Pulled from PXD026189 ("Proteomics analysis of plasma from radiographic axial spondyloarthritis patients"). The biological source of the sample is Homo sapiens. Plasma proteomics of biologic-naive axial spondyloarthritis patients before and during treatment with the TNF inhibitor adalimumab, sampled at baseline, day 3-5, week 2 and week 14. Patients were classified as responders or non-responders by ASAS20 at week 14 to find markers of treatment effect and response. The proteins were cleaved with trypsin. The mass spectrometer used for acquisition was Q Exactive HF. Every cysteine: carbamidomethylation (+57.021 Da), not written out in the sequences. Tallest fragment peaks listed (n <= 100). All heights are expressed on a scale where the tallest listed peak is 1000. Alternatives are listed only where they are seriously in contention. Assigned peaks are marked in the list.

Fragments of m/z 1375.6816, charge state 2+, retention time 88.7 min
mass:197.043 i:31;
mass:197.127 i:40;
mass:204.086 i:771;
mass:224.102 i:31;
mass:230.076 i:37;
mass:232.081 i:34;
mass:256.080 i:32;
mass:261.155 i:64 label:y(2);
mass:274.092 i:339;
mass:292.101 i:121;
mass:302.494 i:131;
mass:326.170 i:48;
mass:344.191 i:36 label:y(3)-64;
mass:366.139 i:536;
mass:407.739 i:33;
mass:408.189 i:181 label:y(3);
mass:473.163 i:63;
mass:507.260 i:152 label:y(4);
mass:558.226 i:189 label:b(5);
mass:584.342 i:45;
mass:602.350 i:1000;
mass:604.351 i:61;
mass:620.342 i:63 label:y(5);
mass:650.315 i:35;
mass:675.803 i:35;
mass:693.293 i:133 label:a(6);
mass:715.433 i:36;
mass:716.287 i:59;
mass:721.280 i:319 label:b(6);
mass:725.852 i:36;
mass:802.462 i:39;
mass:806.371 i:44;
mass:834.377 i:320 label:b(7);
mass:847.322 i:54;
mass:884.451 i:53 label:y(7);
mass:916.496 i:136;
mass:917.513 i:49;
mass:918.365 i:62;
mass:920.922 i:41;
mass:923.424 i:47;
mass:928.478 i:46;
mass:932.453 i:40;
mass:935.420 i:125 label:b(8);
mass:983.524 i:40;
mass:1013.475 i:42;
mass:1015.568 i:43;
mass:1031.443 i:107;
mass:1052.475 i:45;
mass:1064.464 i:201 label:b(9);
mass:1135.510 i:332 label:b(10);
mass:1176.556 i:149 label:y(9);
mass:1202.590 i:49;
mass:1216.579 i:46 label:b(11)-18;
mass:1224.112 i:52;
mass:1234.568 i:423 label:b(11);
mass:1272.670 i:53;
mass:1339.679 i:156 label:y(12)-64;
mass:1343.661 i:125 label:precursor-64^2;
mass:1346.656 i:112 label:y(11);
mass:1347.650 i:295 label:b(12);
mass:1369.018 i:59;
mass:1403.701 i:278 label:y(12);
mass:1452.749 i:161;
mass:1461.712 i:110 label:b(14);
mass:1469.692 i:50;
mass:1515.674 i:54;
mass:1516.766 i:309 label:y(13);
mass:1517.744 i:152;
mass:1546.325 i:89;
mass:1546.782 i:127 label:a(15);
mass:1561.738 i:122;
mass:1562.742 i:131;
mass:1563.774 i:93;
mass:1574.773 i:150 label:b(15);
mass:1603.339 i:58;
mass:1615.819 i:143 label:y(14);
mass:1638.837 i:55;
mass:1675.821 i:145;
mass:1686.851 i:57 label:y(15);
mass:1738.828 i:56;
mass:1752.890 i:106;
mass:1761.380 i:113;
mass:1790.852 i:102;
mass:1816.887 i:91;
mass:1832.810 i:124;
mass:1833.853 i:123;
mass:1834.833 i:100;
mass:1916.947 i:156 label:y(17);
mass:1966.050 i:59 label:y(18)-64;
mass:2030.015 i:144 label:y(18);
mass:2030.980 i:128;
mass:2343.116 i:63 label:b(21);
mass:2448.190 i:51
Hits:
* DFGTHYITEAVLGGIYEYTLVM(ox)NK (confidence 0.90)
Mods: oxidation on M22 | Molecular formula: C126H188N28O39S | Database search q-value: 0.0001 | Source protein: Complement component C8 beta chain (C8B, P07358) | Location: 339-362 | Precursor neutral mass: 2749.349 Da | Residues the ladder does not order: D1-H5, Y16-E17, Y18-T19, N23-K24